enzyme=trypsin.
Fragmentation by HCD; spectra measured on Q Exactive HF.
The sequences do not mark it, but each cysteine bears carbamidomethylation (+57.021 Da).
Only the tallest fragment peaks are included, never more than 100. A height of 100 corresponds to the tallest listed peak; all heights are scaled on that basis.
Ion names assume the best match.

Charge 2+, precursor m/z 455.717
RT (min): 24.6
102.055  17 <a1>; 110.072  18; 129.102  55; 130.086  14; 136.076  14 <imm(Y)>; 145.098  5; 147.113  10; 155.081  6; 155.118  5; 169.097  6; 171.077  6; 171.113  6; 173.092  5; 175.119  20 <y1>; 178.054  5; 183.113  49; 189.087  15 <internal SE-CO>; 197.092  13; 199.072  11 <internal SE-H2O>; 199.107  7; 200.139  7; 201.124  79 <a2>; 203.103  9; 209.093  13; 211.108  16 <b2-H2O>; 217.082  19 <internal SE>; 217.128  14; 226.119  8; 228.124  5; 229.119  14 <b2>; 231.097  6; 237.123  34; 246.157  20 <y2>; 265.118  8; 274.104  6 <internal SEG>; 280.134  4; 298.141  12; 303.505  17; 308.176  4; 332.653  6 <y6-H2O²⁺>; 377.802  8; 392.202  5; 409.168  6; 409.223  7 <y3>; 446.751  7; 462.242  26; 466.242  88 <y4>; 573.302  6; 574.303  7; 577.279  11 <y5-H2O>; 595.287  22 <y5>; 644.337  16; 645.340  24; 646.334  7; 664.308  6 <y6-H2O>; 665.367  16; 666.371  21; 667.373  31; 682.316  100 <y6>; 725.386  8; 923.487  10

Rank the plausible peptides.
EVSEGYAR (secure, 99%)

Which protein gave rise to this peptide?
Large ribosomal subunit protein bL9 (rplI, A0A3D9KCN9, Cohnella phaseoli), residues 20 to 27; it is shared, with other genes numbering 1.

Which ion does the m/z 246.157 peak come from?
For m/z 246.157, the assignment is y2: the last 2 residues (AR), charge 1+.